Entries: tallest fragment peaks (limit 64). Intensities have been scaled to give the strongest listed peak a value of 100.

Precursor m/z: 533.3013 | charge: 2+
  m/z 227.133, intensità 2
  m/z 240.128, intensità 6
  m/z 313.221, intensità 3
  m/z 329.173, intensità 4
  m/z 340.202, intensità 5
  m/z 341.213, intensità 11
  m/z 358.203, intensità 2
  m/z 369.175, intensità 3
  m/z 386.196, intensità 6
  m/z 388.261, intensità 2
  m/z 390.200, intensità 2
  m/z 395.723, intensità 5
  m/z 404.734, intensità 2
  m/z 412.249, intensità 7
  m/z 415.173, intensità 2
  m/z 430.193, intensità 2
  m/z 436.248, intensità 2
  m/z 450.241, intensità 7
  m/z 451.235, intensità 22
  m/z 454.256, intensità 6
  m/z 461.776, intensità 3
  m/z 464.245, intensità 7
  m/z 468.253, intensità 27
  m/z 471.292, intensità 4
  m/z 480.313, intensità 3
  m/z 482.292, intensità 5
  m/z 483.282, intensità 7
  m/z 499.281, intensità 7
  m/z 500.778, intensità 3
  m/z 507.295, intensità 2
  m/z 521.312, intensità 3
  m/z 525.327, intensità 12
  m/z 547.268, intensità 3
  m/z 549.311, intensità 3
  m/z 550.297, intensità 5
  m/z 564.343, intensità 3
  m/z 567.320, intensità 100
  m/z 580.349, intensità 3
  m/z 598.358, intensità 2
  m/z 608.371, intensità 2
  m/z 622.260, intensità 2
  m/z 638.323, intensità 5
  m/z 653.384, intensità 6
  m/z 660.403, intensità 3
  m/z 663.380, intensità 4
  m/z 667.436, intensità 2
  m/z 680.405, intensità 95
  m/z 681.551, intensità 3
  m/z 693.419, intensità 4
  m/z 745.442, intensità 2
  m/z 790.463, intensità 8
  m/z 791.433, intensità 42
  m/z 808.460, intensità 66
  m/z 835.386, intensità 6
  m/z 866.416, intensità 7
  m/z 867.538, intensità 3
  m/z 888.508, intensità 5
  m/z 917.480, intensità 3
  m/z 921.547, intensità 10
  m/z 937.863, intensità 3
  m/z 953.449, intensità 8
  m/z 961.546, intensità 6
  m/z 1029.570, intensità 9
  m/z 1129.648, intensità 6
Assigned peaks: {"468.253": "y4+", "567.320": "y5+ +V", "680.405": "y6+ +I", "808.460": "y7+ +Q", "404.734": "y7++", "921.547": "y8+ +L", "386.196": "b4+", "499.281": "b5+ +I", "598.358": "b6+ +V", "450.241": "y4-H2O+", "550.297": "y5-NH3+", "663.380": "y6-NH3+", "791.433": "y7-NH3+", "240.128": "b3-H2O+", "369.175": "b4-NH3+", "580.349": "b6-H2O+", "358.203": "a4+", "471.292": "a5+", "341.213": "internal QIV", "412.249": "internal VQIA"}
Matches: {"GSLQIVQIAH": "99%"}
Molecular formula: C47H80N14O14
Theoretical neutral mass: 1064.5978 Da
Share of listed intensity explained: 67%
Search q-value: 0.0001
Source protein: Copper acquisition factor BIM1-like domain-containing protein (PDIGIT_LOCUS4944, A0A9W4XNT1)
Position in protein: 137-146
Taxon: Periconia digitata

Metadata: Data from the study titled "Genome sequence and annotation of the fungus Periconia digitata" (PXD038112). The sample was prepared from Periconia digitata. Recorded for this sample: strain: Y3 (CNCM I-4278); material: mycelium. The protease used was trypsin. Instrument for these spectra: timsTOF Pro.